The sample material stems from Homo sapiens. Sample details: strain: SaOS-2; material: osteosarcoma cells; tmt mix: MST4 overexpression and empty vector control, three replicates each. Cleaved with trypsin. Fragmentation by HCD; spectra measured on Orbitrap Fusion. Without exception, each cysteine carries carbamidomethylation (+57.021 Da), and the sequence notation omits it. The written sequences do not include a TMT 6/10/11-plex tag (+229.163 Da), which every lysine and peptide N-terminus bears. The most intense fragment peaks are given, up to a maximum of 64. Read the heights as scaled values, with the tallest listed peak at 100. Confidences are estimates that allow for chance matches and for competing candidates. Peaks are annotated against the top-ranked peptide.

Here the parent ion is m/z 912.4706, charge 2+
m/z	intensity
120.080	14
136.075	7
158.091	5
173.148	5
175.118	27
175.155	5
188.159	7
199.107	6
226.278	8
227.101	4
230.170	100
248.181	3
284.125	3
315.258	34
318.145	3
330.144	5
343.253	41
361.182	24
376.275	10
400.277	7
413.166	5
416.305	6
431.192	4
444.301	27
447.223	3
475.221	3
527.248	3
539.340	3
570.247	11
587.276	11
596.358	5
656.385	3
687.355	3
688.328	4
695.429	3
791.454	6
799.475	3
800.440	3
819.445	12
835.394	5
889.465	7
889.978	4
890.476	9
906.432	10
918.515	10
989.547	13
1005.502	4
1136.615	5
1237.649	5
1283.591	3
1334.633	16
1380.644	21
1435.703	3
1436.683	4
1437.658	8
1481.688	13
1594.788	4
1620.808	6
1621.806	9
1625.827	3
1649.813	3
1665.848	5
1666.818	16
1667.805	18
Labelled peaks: 175.118 y1 | 361.182 y3 | 587.276 y5 | 688.328 y6 | 835.394 y7 | 906.432 y8 | 1005.502 y9 | 1283.591 y11 | 1380.644 y12 | 1481.688 y13 | 343.253 b1 | 444.301 b2 | 656.385 b4 | 819.445 b5 | 918.515 b6 | 989.547 b7 | 1136.615 b8 | 1237.649 b9 | 1649.813 b13 | 158.091 y1-NH3 | 570.247 y5-NH3 | 315.258 a1 | 416.305 a2 | 791.454 a5 | 199.107 internal-TP | 227.101 internal-PE | 284.125 internal-PEG | 413.166 internal-PEGE | 475.221 internal-PS(+27.99)YV | 120.080 imm(F) | 136.075 imm(Y) | 230.170 tag ion
Sequence: ITPS(+27.99)YVAFTPEGER
ID confidence: fairly high
PTMs: formylation on S4; Formula: C80[13C]4H127N18[15N]O26; Bond coverage: 11 of 13; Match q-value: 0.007; Organism: Homo sapiens; Measured neutral mass: 1822.927 Da; Order not fixed by the main ion series: P10-E11, G12-E13